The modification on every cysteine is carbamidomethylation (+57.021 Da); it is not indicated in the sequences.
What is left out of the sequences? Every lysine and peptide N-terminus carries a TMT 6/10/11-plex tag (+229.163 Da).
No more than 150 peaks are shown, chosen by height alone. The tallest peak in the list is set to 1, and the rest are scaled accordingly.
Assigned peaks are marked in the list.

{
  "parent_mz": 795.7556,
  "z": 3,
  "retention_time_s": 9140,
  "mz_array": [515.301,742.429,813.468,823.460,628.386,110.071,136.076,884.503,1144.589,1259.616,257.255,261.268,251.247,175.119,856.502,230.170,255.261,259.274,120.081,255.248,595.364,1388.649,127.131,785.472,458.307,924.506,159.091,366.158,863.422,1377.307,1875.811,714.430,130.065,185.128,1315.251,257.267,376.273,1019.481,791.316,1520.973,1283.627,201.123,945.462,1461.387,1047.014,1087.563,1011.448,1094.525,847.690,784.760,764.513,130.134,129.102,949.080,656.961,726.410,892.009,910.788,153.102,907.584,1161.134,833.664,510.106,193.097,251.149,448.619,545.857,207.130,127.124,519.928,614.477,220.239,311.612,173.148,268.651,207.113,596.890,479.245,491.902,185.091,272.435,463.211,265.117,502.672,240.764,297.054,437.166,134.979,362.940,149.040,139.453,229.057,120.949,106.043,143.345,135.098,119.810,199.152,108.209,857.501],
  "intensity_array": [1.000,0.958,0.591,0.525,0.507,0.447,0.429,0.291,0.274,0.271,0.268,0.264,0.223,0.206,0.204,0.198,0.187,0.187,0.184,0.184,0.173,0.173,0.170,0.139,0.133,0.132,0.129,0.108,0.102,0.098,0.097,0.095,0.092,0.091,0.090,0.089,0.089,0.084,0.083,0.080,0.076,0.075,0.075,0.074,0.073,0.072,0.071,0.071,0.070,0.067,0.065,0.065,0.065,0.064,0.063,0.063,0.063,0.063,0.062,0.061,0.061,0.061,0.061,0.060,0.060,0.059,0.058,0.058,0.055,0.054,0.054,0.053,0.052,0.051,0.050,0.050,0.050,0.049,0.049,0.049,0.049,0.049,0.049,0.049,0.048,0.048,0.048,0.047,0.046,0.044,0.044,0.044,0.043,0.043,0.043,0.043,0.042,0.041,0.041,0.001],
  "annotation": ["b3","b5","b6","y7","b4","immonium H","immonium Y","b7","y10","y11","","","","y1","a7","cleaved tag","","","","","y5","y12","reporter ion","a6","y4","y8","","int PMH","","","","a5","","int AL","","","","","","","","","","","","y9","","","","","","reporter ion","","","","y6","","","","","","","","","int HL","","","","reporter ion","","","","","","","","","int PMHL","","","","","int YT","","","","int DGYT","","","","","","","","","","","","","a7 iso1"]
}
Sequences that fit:
  GLDINAALEDGYTPMHLAVR - 0.99
Modifications: only the fixed ones | Molecular formula: C102[13C]4H170N27[15N]O32S | Monoisotopic mass: 2384.2361 Da | Cleavages seen: 15 of 19 | Protein's organism: Mytilus galloprovincialis | Observed mass: 2384.245 Da

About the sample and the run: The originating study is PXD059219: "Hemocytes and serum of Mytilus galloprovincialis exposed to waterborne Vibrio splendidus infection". The sample originates from Mytilus galloprovincialis. Sample details: run type: fraction series; material: hemocytes; tmt mix: 5 control and 5 Vibrio splendidus infected pools; fraction: high pH fraction 5. The protease used was trypsin. Recorded on LTQ Orbitrap Elite.